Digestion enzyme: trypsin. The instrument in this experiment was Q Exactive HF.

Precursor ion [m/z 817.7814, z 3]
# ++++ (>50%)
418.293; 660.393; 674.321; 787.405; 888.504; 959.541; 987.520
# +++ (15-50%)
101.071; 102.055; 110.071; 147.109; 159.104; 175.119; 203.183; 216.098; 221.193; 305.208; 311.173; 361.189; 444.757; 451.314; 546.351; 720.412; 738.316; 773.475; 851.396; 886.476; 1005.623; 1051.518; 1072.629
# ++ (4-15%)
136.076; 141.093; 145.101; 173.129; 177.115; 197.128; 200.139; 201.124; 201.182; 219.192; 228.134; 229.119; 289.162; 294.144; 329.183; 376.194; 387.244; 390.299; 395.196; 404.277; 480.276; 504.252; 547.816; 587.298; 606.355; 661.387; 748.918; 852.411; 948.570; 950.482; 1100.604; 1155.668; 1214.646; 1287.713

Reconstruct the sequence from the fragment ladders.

The precursor sits at m/z 817.7814 with charge 3+, so the neutral mass is 2450.322 Da.

y ions in order from the C-terminus, measured from water plus a proton (19.018):
y1 175.119: +156.101 = R
y2 289.162: +114.043 = N
y3 376.194: +87.032 = S
y4 504.252: +128.058 = Q
y6 738.316: +234.064 = possibly M(+15.99) + S
y7 851.396: +113.080 = L/I
y8 950.482: +99.086 = V
y9 1051.518: +101.036 = T
Last y ion to MH+: 1399.81 = an unresolved gap

The b ions, taken from the N-terminus, build up from a proton (1.007):
b1 418.293: +417.286 = L/I with the terminal +304.21
b2 546.351: +128.058 = Q
b3 660.393: +114.042 = N
b4 773.475: +113.082 = L/I
b5 888.504: +115.029 = D
b6 959.541: +71.037 = A
b7 1072.629: +113.088 = L/I
b9 1287.713: +215.084 = possibly N + T, or Q + S

Joining the ladders at b 1287.713 and y 1051.518: 113.11 = L/I

Together the steps give (+304.21)-LQNLDAL[215.084]LTVL[234.064]QSNR, with each open stretch written as its mass. L = Leu or Ile.

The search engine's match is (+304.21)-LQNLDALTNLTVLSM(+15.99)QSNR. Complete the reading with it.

TN weighs 215.091, for the gap of 215.084.
SM(+15.99) weighs 234.067, for the gap of 234.064.
Peptide mass: 2450.311 Da (calculated).

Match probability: 90%
What each peak is: 101.07 immonium Q, 173.13 int TV-CO, 175.12 y(1), 200.14 int NL-CO, 201.12 int TV, 216.10 int TN, 228.13 int NL, 229.12 int LD, 289.16 y(2), 376.19 y(3), 390.30 a(1), 418.29 b(1), 504.25 y(4), 546.35 b(2), 660.39 b(3), 674.32 y(6)-CH4SO, 738.32 y(6), 773.48 b(4), 787.41 y(7)-CH4SO, 851.40 y(7), 888.50 b(5), 950.48 y(8), 959.54 b(6), 987.52 y(9)-CH4SO, 1051.52 y(9), 1072.63 b(7), 1100.60 y(10)-CH4SO, 1155.67 b(8)-H2O, 1214.65 y(11)-CH4SO, 1287.71 b(9)